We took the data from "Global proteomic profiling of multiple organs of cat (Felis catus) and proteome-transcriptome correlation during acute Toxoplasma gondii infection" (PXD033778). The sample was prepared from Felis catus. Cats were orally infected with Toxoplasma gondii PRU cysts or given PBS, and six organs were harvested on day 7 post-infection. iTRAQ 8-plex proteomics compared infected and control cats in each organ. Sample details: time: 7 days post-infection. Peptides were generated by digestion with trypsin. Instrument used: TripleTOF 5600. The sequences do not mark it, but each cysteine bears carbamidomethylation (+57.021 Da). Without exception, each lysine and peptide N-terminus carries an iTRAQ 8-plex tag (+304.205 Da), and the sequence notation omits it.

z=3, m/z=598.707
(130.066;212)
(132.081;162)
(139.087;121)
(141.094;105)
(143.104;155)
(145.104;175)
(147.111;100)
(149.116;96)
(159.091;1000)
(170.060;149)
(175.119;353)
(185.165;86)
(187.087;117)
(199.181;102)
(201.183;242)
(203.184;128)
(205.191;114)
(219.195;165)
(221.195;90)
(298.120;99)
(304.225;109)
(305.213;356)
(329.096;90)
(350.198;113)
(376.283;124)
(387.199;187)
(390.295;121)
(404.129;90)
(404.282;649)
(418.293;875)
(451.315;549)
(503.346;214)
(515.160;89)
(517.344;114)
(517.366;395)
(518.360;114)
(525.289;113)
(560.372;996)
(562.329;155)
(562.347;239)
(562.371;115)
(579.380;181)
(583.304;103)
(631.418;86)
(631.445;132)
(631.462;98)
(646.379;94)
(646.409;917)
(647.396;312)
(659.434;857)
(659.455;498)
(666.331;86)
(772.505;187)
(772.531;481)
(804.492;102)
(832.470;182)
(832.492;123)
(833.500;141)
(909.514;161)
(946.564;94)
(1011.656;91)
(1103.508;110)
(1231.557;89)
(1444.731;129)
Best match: VVGVLLGSWQK, probability 99%
Molecular formula: C70[13C]14H140N20[15N]2O20
Calculated monoisotopic mass: 1793.1025 Da
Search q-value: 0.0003
Species: Felis catus
Explained peaks:
m/z 451.315: y1
m/z 579.380: y2
m/z 909.514: y5
m/z 646.379: y9 2+
m/z 404.282: b1
m/z 503.346: b2
m/z 560.372: b3
m/z 659.434: b4
m/z 772.531: b5
m/z 562.347: y2-NH3
m/z 1011.656: b8-H2O
m/z 376.283: a1
m/z 631.445: a4
m/z 159.091: Imm-W
m/z 305.213: intact tag